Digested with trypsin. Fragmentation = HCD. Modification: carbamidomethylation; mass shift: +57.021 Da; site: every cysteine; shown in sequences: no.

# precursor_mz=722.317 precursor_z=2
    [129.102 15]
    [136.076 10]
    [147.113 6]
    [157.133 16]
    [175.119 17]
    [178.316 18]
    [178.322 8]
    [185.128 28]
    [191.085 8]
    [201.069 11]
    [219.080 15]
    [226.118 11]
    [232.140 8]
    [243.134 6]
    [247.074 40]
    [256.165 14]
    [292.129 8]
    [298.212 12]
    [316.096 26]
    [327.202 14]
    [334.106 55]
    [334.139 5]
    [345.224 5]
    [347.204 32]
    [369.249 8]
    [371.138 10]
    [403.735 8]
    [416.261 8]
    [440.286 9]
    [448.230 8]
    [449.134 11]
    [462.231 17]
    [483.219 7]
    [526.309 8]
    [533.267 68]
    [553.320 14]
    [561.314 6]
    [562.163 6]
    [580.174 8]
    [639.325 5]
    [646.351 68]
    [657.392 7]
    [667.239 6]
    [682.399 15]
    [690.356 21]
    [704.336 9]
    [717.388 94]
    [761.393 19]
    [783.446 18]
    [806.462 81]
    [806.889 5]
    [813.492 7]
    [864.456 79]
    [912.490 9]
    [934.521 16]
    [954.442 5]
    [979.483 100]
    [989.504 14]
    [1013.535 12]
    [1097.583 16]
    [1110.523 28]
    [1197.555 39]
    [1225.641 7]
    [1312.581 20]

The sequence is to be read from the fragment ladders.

From precursor m/z 722.317 and charge 2+, the neutral mass comes to 1442.619 Da.

Series: y; read from: C-terminus; start: water plus a proton (19.018):
y1 175.119: +156.101 = R
y3 347.204: +172.085 = a gap that may be A + T (this step gives no order)
y4 462.231: +115.027 = D
y5 533.267: +71.036 = A
y6 646.351: +113.084 = L/I
y7 717.388: +71.037 = A
y8 864.456: +147.068 = F
y9 979.483: +115.027 = D
y10 1110.523: +131.040 = M
y11 1197.555: +87.032 = S
y12 1312.581: +115.026 = D
Gap between the last y ion and the whole peptide (MH+): 131.05 = M

b series, read from the N-terminus, beginning at a proton (1.007):
b2 247.074: +246.067 = a gap that may be D + M (this step gives no order)
b3 334.106: +87.032 = S
b5 580.174: +246.068 = a gap that may be D + M (this step gives no order)

These steps get as far as MDSMDFALAD{172.085}R, leaving the gaps open. Leu and Ile weigh the same, so both are written L.

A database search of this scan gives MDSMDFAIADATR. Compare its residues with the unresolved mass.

Gap 172.085 -> AT (172.085)
The whole peptide comes to 1442.617 Da, against 1442.619 measured.

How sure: 99%
Peaks accounted for:
- y1, 175.119
- y3, 347.204
- y4, 462.231
- y5, 533.267
- y6, 646.351
- y7, 717.388
- y8, 864.456
- y9, 979.483
- y10, 1110.523
- y11, 1197.555
- y12, 1312.581
- b2, 247.074
- b3, 334.106
- b5, 580.174
- b3-H2O, 316.096
- b5-H2O, 562.163
- a2, 219.080
- internal AIA, 256.165
- internal DFA, 334.139
- internal DSMD, 449.134
Probably mixed in: LALAAIEEEQYQPGVHAIGR, charge 3, m/z 722.38; its peaks: b2 185.128, y2 232.140, b3 298.212, y3 345.224, b4 369.249, y4 416.261, b5 440.286, y5 553.320, y8 806.462, y9 934.521, y10 1097.583, y11 1225.641